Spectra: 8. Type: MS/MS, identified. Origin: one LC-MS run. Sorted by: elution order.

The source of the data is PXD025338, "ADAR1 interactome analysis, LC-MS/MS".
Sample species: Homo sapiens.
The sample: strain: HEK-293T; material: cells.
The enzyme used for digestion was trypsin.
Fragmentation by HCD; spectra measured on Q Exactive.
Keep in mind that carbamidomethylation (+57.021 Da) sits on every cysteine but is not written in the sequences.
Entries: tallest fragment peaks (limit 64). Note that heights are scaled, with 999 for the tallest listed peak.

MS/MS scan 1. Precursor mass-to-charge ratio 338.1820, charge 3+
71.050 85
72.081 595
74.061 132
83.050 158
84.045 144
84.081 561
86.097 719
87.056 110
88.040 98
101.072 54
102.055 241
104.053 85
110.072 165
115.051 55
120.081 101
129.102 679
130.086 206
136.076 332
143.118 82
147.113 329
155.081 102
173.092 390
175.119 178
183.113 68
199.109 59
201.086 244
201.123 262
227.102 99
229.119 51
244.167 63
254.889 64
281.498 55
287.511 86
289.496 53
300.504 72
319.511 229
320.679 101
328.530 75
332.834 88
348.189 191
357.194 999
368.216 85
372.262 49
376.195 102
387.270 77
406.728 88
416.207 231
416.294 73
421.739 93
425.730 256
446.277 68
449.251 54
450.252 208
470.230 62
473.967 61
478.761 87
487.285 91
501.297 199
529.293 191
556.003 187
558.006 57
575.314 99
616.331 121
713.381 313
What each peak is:
- y1, 147.113
- y1++, 74.061
- y2, 244.167
- y3, 372.262
- y4, 487.285
- y5, 616.331
- y6, 713.381
- y6++, 357.194
- y7++, 406.728
- b2, 201.086
- y1-H2O, 129.102
- y1-NH3, 130.086
- y6-H2O++, 348.189
- a2, 173.092
- imm(V), 72.081
- imm(E-H2O), 84.045
- imm(K-NH3), 84.081
- imm(D), 88.040
- imm(E), 102.055
Leading candidate: AEVPEDKPK
Assignment confidence: confident
Other contenders: nothing close
Molecular formula: C44H73N11O16

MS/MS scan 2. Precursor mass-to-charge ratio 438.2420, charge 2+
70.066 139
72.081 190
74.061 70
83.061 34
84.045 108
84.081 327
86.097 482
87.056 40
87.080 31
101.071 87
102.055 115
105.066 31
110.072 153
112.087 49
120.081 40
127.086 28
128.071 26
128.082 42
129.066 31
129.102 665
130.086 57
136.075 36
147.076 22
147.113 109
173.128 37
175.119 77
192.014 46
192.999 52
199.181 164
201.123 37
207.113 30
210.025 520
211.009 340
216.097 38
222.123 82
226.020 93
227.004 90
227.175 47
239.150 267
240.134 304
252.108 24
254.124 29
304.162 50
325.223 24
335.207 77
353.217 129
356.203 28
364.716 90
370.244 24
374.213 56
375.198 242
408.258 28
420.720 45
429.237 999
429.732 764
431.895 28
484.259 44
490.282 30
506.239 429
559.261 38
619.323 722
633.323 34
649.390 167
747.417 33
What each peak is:
- y2, 304.162
- y3, 375.198
- y4, 506.239
- y5, 619.323
- y6, 747.417
- y6++, 374.213
- b3, 370.244
- b6++, 364.716
- b2-H2O, 239.150
- b2-NH3, 240.134
- b3-NH3, 353.217
- b4-NH3, 484.259
- b6-NH3++, 356.203
- a1, 101.071
- prec-H2O++, 429.237
- prec-NH3++, 429.732
- imm(E-H2O), 84.045
- imm(K-NH3), 84.081
- imm(L/I), 86.097
- imm(E), 102.055
- imm(R-NH3), 112.087
Leading candidate: QKLMARE
Assignment confidence: confident
Other contenders: nothing close
Molecular formula: C36H66N12O11S

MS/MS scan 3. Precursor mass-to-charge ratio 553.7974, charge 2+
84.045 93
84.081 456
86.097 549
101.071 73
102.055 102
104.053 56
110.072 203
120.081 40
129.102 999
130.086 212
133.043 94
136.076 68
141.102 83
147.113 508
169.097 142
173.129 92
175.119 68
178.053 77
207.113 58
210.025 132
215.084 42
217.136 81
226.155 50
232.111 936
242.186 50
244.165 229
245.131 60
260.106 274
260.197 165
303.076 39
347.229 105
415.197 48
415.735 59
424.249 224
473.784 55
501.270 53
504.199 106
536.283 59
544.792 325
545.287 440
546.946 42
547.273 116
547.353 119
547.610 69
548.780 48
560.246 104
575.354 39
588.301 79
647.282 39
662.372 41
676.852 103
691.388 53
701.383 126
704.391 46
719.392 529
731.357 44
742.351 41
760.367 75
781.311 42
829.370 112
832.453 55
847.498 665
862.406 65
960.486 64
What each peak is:
- y1, 147.113
- y2, 260.197
- y3, 347.229
- y6, 662.372
- y7, 719.392
- y8, 847.498
- y8++, 424.249
- y9++, 473.784
- b2, 260.106
- b5, 560.246
- b6, 647.282
- b7, 760.367
- b9, 960.486
- y1-H2O, 129.102
- y1-NH3, 130.086
- y2-H2O, 242.186
- y7-H2O, 701.383
- y8-NH3++, 415.735
- b7-H2O, 742.351
- b8-H2O++, 415.197
- a1, 133.043
- a2, 232.111
- prec-H2O++, 544.792
- prec-NH3++, 545.287
- imm(K-NH3), 84.081
- imm(L/I), 86.097
Leading candidate: CVKGDSLSLK
Assignment confidence: confident
Other contenders: nothing close
Molecular formula: C46H83N13O16S

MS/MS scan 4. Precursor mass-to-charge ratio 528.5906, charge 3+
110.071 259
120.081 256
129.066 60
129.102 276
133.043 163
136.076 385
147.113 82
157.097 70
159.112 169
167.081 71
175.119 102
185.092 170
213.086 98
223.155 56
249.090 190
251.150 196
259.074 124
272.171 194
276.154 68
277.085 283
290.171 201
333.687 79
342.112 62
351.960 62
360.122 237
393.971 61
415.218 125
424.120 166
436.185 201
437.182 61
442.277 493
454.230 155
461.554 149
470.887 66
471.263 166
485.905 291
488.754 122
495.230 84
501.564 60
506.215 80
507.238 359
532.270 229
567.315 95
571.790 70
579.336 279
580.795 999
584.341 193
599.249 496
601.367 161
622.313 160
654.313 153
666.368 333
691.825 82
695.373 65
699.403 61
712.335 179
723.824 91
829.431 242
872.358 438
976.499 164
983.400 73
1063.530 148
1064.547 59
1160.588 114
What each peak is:
- y1, 147.113
- y2, 276.154
- y3, 436.185
- y4, 599.249
- y5, 712.335
- y6, 872.358
- b4, 471.263
- b5, 584.341
- y1-H2O, 129.102
- y7-NH3, 983.400
- b4-NH3, 454.230
- b5-NH3, 567.315
- b6-NH3, 695.373
- internal-CLY, 437.182
- imm(C(cam)), 133.043
- imm(Y), 136.076
Leading candidate: KLDNLQCLYCEK
Assignment confidence: confident
Other contenders: nothing close
Molecular formula: C67H110N18O22S2

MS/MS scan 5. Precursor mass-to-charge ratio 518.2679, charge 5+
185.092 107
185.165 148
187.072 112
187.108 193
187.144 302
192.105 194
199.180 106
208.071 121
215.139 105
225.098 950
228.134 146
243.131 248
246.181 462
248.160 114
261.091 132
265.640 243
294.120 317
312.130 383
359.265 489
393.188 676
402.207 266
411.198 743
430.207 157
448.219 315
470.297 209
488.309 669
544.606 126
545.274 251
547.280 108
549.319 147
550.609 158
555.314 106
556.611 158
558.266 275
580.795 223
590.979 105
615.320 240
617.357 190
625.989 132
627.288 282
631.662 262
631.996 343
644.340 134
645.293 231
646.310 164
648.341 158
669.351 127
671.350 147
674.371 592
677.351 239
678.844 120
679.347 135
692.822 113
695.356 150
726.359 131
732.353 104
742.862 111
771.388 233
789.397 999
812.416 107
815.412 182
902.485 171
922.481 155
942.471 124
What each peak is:
- y2, 246.181
- y3, 359.265
- y4, 488.309
- y6, 674.371
- y7, 789.397
- y8, 902.485
- y14++, 815.412
- y16++, 922.481
- y16+++, 615.320
- y17+++, 648.341
- y18+++, 677.351
- b2, 225.098
- b3, 312.130
- b4, 411.198
- b5, 558.266
- b6, 645.293
- y4-H2O, 470.297
- y7-H2O, 771.388
- b3-H2O, 294.120
- b4-H2O, 393.188
- b6-H2O, 627.288
- b7-H2O, 726.359
- internal-GE, 187.072
- internal-SV, 187.108
- internal-TI-CO, 187.144
- internal-TI, 215.139
Leading candidate: SHSVFSVTIHMKETTIDGEELVK
Assignment confidence: confident
Other contenders: nothing close
Molecular formula: C113H183N29O38S

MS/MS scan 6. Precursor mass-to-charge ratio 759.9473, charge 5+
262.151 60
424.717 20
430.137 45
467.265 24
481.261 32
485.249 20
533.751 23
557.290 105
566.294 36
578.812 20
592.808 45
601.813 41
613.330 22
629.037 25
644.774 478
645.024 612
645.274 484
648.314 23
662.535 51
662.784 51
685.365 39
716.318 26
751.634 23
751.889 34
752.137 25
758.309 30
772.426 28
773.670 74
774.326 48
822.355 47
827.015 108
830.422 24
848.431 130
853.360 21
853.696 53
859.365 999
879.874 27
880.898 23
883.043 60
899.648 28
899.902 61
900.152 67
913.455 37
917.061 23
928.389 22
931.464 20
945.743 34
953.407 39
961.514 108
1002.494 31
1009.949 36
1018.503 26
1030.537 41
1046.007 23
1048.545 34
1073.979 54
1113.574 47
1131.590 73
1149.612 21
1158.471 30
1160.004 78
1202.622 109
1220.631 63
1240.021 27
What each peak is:
- y2, 262.151
- y9++, 533.751
- y13++, 758.309
- y14++, 822.355
- y15++, 879.874
- y16++, 953.407
- y17++, 1009.949
- y19++, 1073.979
- y19+++, 716.318
- y21++, 1160.004
- y21+++, 773.670
- y22++, 1240.021
- y22+++, 827.015
- y23+++, 859.365
- y24+++, 883.043
- y26+++, 945.743
- b6, 685.365
- b7, 848.431
- b7++, 424.717
- b8, 961.514
- b8++, 481.261
- b9, 1048.545
- b11, 1220.631
- b7-H2O, 830.422
- b9-H2O, 1030.537
- b10-H2O, 1131.590
- b10-H2O++, 566.294
- b11-H2O, 1202.622
- b11-H2O++, 601.813
- internal-PCGD, 430.137
- internal-SFHL, 485.249
Leading candidate: TVSFHLYISTAPCGDGALFDKSCSDRAMESTESR
Assignment confidence: probable
Other contenders: nothing close
Molecular formula: C159H247N45O57S3

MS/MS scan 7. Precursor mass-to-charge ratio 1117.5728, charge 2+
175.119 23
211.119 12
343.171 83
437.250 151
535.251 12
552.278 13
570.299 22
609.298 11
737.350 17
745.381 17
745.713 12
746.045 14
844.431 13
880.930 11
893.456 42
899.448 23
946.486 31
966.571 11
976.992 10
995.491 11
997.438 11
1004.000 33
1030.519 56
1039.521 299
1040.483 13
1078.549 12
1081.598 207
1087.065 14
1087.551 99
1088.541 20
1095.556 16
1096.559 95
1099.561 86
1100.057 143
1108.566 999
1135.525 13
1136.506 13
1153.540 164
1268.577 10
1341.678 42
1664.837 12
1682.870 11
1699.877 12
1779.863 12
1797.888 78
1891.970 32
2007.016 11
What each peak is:
- y1, 175.119
- y3, 437.250
- y4, 552.278
- y5, 609.298
- y6, 737.350
- y7, 893.456
- y9, 1153.540
- y10, 1268.577
- y14, 1664.837
- y16, 1891.970
- y16++, 946.486
- y17++, 1004.000
- b3, 343.171
- b5, 570.299
- b9, 966.571
- b10, 1081.598
- b12, 1341.678
- b15, 1682.870
- b16, 1797.888
- b16++, 899.448
- b18++, 1030.519
- y4-NH3, 535.251
- y9-H2O, 1135.525
- y9-NH3, 1136.506
- y17-NH3++, 995.491
- b2-NH3, 211.119
- b16-H2O, 1779.863
- prec-H2O++, 1108.566
Leading candidate: ARDINAVLIDMERQGDVYR
Assignment confidence: confident
Other contenders: nothing close
Molecular formula: C94H156N30O31S

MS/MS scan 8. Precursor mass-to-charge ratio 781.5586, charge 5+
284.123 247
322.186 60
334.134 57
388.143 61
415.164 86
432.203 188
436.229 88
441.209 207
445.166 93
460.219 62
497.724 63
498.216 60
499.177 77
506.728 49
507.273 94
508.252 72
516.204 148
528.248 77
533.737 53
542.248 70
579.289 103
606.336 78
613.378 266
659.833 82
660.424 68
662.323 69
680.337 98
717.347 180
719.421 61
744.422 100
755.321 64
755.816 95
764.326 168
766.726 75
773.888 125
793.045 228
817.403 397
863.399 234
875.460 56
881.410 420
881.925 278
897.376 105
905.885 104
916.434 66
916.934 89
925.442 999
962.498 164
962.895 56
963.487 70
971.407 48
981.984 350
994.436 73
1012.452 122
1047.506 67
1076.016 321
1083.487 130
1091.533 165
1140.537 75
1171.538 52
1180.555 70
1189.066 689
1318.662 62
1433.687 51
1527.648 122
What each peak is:
- y5, 613.378
- y6, 744.422
- y7, 875.460
- y8, 962.498
- y9, 1091.533
- y11, 1318.662
- y11++, 659.833
- y12, 1433.687
- y12++, 717.347
- y13++, 773.888
- y14++, 817.403
- y15++, 881.925
- y16++, 925.442
- y17++, 981.984
- y18++, 1047.506
- y19++, 1076.016
- y20++, 1140.537
- y21++, 1189.066
- y21+++, 793.045
- b3, 322.186
- b5, 508.252
- b6, 579.289
- b7, 680.337
- b9, 881.410
- b9++, 441.209
- b10, 1012.452
- b10++, 506.728
- b11, 1083.487
- b11++, 542.248
- b15, 1527.648
- b15++, 764.326
- b18++, 905.885
- b19++, 971.407
- y16-H2O++, 916.434
- y16-NH3++, 916.934
- y21-NH3++, 1180.555
- b7-H2O, 662.323
- b9-H2O, 863.399
- b9-H2O++, 432.203
- b10-H2O, 994.436
- b10-H2O++, 497.724
- b10-NH3++, 498.216
- b11-NH3++, 533.737
- b15-H2O++, 755.321
- b15-NH3++, 755.816
- b18-NH3++, 897.376
- b19-NH3++, 962.895
- internal-PEG, 284.123
- internal-PEGM, 415.164
- internal-SDNQ, 445.166
- internal-PEGMI, 528.248
Leading candidate: ALHGEATNSMASDNQPEGMISESLDNLESMMPNKVR
Assignment confidence: confident
Other contenders: nothing close
Molecular formula: C158H259N47O60S4